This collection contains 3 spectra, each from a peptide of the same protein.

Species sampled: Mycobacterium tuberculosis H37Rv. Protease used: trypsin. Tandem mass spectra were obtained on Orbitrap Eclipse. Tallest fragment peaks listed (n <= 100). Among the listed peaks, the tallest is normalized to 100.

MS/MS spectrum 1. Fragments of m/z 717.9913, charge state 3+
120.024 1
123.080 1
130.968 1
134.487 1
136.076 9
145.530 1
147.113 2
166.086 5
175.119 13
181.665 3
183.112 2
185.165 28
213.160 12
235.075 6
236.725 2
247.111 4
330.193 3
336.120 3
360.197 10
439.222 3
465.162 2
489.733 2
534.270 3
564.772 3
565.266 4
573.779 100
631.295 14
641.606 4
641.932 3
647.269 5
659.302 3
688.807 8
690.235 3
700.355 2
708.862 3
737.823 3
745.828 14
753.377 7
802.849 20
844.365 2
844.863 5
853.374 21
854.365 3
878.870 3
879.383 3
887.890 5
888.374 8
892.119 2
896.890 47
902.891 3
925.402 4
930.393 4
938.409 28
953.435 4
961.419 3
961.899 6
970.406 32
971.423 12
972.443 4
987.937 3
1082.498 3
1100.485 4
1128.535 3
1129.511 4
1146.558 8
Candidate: IVM[+15.9949]STNNDDPAGAC[+57.0215]RPFDR - 0.99
Identified fragments: 573.78 y10^2+, 896.89 y16^2+, 970.41 y17^2+, 185.17 a2, 938.41 y17-CH4SO^2+, 853.37 y15^2+, 802.85 y14^2+, 631.30 y11^2+, 745.83 y13^2+, 175.12 y1, 213.16 b2, 360.20 b3, 888.37 y16-NH3^2+, 688.81 y12^2+, 1146.56 y10, 961.90 y17-NH3^2+, 235.08 internal M[+15.9949]S, 844.86 y15-NH3^2+, 887.89 y16-H2O^2+, 565.27 y10-NH3^2+, 247.11 internal VM[+15.9949], 1128.54 y10-H2O, 564.77 y10-H2O^2+, 534.27 y4, 489.73 y8^2+, 844.37 y15-H2O^2+

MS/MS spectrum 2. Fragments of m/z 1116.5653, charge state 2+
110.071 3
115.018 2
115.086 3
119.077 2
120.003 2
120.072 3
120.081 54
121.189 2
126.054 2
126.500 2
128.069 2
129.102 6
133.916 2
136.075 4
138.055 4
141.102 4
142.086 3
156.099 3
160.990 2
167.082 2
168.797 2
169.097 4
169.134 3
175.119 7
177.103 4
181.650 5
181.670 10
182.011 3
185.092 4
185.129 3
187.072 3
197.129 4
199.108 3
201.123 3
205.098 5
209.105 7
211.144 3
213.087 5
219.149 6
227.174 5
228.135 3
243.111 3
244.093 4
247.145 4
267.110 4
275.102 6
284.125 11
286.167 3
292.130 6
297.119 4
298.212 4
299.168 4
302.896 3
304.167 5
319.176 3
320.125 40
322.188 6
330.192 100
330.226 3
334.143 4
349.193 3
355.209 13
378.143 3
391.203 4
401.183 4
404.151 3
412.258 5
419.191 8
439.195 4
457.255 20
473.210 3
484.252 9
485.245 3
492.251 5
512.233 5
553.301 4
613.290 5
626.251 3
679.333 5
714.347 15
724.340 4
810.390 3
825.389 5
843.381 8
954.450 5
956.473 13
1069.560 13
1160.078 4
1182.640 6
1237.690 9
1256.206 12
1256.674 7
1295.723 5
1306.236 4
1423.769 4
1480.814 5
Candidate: DGFVFGEGGALLLIETEEHAK - 0.99
Identified fragments: 120.08 imm. F, 320.13 b3, 714.35 y6, 956.47 y8, 1069.56 y9, 355.21 y3, 484.25 y4, 843.38 y7, 419.19 b4, 292.13 a3, 129.10 y1-H2O, 1182.64 y10, 1295.72 y11, 304.17 internal GFV, 613.29 y5, 825.39 y7-H2O, 1480.81 y14, 334.14 internal FGE, 401.18 b4-H2O, 1423.77 y13, 244.09 internal GEG, 298.21 internal ALL, 110.07 imm. H, 201.12 y2-NH3

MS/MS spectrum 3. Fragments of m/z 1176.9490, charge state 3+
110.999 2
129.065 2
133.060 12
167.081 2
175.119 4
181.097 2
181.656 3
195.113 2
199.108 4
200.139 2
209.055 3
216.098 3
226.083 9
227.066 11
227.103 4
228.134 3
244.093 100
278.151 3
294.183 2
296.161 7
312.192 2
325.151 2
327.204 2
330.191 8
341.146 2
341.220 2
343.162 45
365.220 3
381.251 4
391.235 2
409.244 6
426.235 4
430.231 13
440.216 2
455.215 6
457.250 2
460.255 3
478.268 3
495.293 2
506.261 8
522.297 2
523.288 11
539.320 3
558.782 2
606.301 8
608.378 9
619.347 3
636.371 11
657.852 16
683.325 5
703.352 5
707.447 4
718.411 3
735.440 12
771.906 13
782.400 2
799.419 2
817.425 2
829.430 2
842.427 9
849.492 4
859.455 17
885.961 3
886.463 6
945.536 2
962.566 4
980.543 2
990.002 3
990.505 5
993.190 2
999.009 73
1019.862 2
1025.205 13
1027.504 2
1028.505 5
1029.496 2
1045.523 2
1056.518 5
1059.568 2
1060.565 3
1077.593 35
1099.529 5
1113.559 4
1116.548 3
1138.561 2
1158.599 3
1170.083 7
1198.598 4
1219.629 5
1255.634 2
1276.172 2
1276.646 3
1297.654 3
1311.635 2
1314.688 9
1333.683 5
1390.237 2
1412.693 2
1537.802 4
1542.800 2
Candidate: DQVIPPTLNLVNLDPEIDLDVVAGEPRPGNYR - 0.99
Identified fragments: 244.09 b2, 999.01 y18^2+, 343.16 b3, 859.46 y7, 657.85 y12^2+, 430.23 y7^2+, 771.91 y14^2+, 636.37 internal PPTLNL, 227.07 b2-NH3, 523.29 internal PPTLN, 226.08 b2-H2O, 842.43 y7-NH3, 1314.69 y12, 606.30 y5, 296.16 internal PPT, 1170.08 y21^2+, 455.22 internal LDPE, 886.46 y16^2+ 13C, 409.24 internal IPPT, 683.33 internal PEIDLD, 1099.53 y10-NH3, 1056.52 y19^2+, 1028.51 y9-NH3, 1219.63 y22^2+, 990.51 y18-NH3^2+, 175.12 y1, 1198.60 y11-NH3, 227.10 internal PE, 426.24 internal PTLN, 199.11 internal PT, 1297.65 y12-NH3, 885.96 y16^2+, 228.13 internal QV, 539.32 internal PTLNL, 990.00 y18-H2O^2+, 216.10 a2, 278.15 internal PPT-H2O, 1116.55 y10, 440.22 internal NLDP, 200.14 internal QV-CO, 294.18 internal PTL-H2O, 558.78 y10^2+, 327.20 internal NLV, 195.11 internal PP, 1045.52 y9, 325.15 b3-H2O, 1542.80 y14, 341.22 internal QVI, 1027.50 y9-H2O, 129.07 internal AG, 312.19 internal PTL, 1412.69 y13-NH3, 1276.17 y23^2+, 181.10 internal PT-H2O, 829.43 y15^2+

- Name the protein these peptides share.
  3-oxoacyl-[acyl-carrier-protein] synthase 2 (kasB, P9WQD7).

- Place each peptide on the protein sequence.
  IVMSTNNDDPAGACRPFDR (214-232), DGFVFGEGGALLLIETEEHAK (235-255), DQVIPPTLNLVNLDPEIDLDVVAGEPRPGNYR (365-396).

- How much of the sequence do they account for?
  17% (72 of 417 residues).